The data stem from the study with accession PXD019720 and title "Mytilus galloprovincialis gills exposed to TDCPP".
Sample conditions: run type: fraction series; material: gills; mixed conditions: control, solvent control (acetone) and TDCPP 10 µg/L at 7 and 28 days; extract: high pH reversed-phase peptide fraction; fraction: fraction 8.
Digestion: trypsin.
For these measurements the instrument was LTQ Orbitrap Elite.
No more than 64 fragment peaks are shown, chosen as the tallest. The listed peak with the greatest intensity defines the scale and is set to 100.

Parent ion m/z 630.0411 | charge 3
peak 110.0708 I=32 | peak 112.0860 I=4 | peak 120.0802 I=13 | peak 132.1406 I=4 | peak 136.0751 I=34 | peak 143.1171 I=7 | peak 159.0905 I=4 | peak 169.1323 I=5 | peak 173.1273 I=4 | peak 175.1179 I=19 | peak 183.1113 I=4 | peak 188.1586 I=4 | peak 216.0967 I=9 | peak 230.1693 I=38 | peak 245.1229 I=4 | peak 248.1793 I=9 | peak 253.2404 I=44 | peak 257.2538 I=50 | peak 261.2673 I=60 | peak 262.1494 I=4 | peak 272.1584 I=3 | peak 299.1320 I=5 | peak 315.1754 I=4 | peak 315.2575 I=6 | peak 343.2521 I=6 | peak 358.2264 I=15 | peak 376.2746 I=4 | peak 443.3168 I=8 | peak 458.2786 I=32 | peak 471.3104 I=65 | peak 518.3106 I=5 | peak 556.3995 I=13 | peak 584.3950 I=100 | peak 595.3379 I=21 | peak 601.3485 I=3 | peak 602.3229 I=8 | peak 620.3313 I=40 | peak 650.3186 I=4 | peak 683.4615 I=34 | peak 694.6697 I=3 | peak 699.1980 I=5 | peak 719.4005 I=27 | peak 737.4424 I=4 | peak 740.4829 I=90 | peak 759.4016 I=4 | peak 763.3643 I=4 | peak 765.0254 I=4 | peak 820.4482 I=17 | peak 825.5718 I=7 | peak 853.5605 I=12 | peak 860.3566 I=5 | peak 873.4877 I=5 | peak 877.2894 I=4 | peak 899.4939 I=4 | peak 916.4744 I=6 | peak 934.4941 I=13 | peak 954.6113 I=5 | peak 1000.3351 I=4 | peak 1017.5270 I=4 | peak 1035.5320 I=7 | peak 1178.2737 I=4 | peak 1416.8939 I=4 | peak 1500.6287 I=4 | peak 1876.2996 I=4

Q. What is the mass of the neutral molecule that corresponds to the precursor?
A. Mass (neutral) 1887.101 Da, computed as (m/z − 1.00728) × 3.

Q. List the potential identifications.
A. (+229.16)-GALIVGITNTVGSTISR, secure, 99%

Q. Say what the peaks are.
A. 175.12 (y1), 262.15 (y2), 620.33 (y6), 719.40 (y7), 820.45 (y8), 934.49 (y9), 1035.53 (y10), 358.23 (b2), 471.31 (b3), 584.40 (b4), 683.46 (b5), 740.48 (b6), 853.56 (b7), 954.61 (b8), 245.12 (y2-NH3), 602.32 (y6-H2O), 916.47 (y9-H2O), 1017.53 (y10-H2O), 443.32 (a3), 556.40 (a4), 825.57 (a7), 216.10 (int TN), 272.16 (int GIT), 112.09 (immonium R-NH3), 230.17 (intact tag)

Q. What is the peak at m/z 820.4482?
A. Peak at m/z 820.4482, assigned y8: the last 8 residues (TVGSTISR), charge 1+.

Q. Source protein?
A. glutamine--fructose-6-phosphate transaminase (isomerizing) (MGAL_10B021185, A0A8B6EZL0), residues 289 to 305.

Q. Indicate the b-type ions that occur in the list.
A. b2, b3, b4, b5, b6, b7 and b8.